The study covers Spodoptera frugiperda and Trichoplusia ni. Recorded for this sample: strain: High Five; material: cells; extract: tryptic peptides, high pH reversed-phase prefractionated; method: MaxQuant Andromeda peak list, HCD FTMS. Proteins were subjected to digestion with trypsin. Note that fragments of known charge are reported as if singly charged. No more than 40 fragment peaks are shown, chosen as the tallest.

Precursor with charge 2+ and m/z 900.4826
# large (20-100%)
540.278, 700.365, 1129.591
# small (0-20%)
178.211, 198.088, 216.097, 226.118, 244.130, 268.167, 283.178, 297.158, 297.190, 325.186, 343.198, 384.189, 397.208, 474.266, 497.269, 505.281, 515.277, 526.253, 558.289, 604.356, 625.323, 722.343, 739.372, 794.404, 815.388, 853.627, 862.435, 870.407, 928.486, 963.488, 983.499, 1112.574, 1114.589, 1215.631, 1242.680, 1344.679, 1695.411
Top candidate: (+43.01)-LSVNTIPGIEEVNMIK
Certainty: 0.40
Peaks accounted for:
198.088  internal NT-H2O
216.097  internal NT
226.118  b2-H2O
244.130  b2
268.167  internal IPG
325.186  b3-H2O
343.198  b3
397.208  internal PGIE
505.281  y4
526.253  internal PGIEE
540.278  b5-H2O
558.289  b5
604.356  y5
625.323  internal PGIEEV
862.435  y7
1112.574  y10-NH3
1129.591  y10
1242.680  y11